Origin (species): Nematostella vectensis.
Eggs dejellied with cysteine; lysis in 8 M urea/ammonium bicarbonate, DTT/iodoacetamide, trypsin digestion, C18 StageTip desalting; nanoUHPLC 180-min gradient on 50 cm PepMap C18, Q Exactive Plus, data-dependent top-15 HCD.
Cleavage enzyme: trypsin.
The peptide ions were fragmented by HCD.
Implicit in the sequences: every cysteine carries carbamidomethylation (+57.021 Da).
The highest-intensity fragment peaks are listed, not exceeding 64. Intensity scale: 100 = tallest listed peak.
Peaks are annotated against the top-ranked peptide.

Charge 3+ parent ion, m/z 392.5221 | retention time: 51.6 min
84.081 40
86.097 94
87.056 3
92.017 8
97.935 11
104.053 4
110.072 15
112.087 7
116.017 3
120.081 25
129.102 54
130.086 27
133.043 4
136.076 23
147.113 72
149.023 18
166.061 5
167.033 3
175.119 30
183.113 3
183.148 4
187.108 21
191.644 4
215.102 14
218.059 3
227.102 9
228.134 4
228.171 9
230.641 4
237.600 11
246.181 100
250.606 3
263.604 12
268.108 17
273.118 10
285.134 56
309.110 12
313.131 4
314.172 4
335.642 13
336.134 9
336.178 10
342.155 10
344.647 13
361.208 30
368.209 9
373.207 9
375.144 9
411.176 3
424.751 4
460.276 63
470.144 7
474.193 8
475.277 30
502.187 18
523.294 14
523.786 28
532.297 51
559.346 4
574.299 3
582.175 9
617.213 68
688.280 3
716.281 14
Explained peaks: 246.181 is y2 | 147.113 is y1 | 617.213 is b5 | 460.276 is y4 | 285.134 is b2 | 129.102 is y1-H2O | 84.081 is K-NH3 immonium | 361.208 is y3 | 130.086 is y1-NH3 | 120.081 is F immonium | 187.108 is internal DV-CO | 502.187 is b4 | 110.072 is H immonium | 716.281 is b6 | 215.102 is internal DV | 309.110 is b5++ | 342.155 is b3 | 228.171 is y2-H2O | 474.193 is a4 | 470.144 is internal HGCD | 559.346 is y5 | 314.172 is internal DVV | 133.043 is C(cam) immonium | 230.641 is y4++ | 218.059 is internal GC
Putative IDs:
1) FHGCDVVDVK [0.99]
Molecular formula: C51H78N14O16S | Theoretical neutral mass: 1174.5441 Da | Intensity explained: 57% | Cleavages seen: 8 of 9 | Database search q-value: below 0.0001 | Neutral mass: 1174.544 Da | Order not fixed by the main ion series: F1-H2